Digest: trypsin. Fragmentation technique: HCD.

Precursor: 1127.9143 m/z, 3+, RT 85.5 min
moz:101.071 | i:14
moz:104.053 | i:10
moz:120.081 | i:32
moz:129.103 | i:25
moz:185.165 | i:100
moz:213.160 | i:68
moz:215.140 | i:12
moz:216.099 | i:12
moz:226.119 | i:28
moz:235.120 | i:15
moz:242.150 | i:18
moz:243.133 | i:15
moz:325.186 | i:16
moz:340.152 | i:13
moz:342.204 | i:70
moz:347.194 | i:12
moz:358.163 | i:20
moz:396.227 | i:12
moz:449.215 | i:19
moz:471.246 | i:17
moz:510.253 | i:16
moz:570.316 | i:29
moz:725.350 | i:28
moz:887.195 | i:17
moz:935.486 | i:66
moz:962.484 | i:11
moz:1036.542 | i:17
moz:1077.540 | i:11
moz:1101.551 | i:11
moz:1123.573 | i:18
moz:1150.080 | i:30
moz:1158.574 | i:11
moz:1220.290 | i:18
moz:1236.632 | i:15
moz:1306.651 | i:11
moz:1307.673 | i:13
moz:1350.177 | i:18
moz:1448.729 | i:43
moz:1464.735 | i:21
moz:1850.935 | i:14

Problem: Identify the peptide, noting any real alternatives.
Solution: {"VIEIDLSAIEPHVN[+0.9840]GPFTPDLSTPISQYAEK": "probable, 90%"}

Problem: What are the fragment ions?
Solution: 101.071 = imm(Q); 120.081 = imm(F); 129.103 = y1-18; 185.165 = a2; 213.160 = b2; 215.140 = int(IE-28); 216.099 = int(SQ); 235.120 = int(PH); 243.133 = int(IE); 340.152 = int(EID-18); 342.204 = b3; 347.194 = y3; 358.163 = int(EID); 449.215 = int(PHVN[+0.9840]); 471.246 = int(IEID); 510.253 = y4; 570.316 = b5; 725.350 = y6; 935.486 = y8; 1036.542 = y9; 1101.551 = y20^2+; 1123.573 = y10; 1150.080 = y21^2+; 1236.632 = y11; 1306.651 = y24^2+; 1350.177 = y25^2+; 1448.729 = y13; 1850.935 = y17

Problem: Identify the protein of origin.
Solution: Homocitrate dehydratase, mitochondrial (ACO2, P39533), residues 337 to 367.

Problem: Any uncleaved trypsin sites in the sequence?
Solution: No missed sites.